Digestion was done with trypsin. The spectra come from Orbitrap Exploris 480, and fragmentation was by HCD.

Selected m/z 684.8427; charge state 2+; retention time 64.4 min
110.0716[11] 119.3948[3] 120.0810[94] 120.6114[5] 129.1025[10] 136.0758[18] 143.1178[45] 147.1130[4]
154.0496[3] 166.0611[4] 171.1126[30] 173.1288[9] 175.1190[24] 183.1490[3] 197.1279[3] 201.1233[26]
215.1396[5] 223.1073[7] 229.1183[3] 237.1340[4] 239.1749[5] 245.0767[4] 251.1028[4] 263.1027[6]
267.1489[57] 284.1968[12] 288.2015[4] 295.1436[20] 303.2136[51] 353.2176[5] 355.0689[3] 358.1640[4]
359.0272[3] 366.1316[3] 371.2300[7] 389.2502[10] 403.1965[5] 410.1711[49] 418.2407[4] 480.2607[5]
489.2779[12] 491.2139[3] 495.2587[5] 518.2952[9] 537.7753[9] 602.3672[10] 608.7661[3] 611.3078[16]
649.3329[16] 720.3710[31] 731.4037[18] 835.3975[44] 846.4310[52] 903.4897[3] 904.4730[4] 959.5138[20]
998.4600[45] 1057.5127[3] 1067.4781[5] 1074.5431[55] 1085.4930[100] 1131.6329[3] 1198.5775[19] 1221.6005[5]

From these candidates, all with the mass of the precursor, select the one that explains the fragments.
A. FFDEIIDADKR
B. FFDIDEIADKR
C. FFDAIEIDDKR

B, FFDIDEIADKR. Looking at matched b and y ions, we get 12 for A, 15 for B and 11 for C.

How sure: near certain, 99%
Fragment ions: 120.0810: immonium F, 175.1190: y1, 201.1233: int. DI-CO, 229.1183: int. DI, 245.0767: int. DE, 263.1027: int. FD, 267.1489: a2, 295.1436: b2, 303.2136: y2, 410.1711: b3, 418.2407: y3, 480.2607: y8(2+), 489.2779: y4, 491.2139: int. FDID, 537.7753: y9(2+), 602.3672: y5, 611.3078: y10(2+), 731.4037: y6, 846.4310: y7, 959.5138: y8, 1057.5127: y9-NH3, 1074.5431: y9, 1221.6005: y10
Likely interfering peptide: GIISYDAMETIR, charge 2, m/z 684.84; its peaks: 171.1126: b2, 284.1968: b3, 288.2015: y2, 371.2300: b4, 389.2502: y3, 518.2952: y4, 649.3329: y5, 720.3710: y6, 835.3975: y7, 998.4600: y8, 1085.4930: y9, 1198.5775: y10